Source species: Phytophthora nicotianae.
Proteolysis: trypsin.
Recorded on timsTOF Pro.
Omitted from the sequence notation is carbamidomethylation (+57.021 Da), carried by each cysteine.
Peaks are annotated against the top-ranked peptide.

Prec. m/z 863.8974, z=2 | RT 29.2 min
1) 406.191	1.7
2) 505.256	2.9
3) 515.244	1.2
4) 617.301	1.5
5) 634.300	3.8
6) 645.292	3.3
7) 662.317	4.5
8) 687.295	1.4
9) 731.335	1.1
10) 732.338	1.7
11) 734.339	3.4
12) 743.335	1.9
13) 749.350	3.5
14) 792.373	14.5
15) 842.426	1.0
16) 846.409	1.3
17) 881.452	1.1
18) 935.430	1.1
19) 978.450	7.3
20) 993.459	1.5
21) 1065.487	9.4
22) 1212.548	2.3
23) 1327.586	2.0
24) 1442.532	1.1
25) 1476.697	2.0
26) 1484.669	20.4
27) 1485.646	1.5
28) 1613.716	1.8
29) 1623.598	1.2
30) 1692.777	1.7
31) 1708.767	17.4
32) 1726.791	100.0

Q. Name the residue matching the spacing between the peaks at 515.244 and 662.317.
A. The observed gap, 147.073, agrees with the residue mass of phenylalanine (F), 147.068.

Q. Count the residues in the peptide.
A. The peptide has 15 residues.

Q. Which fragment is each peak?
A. [(406.191, "y3 +CAR"), (505.256, "y4 +V"), (634.300, "y5 +E"), (792.373, "y7 +GT"), (978.450, "y8 +W"), (1065.487, "y9 +S"), (1212.548, "y10 +F"), (1484.669, "y13 +TGN"), (1613.716, "y14 +E"), (515.244, "b5"), (662.317, "b6 +F"), (749.350, "b7 +S"), (935.430, "b8 +W"), (645.292, "b6-NH3"), (731.335, "b7-H2O"), (1726.791, "precursor")]

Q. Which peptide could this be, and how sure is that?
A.
#1 LETGNFSWGTEVCAR | 0.99

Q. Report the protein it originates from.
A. 40S ribosomal protein S8 (AM587_10011811, W2L8F2), residues 60 to 74.

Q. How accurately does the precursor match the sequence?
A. Error +1.3 ppm vs. calculated m/z 863.8963.

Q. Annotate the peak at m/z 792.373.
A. m/z 792.373 represents y7, namely the last 7 residues (GTEVCAR), charge 1+.

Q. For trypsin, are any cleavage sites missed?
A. No.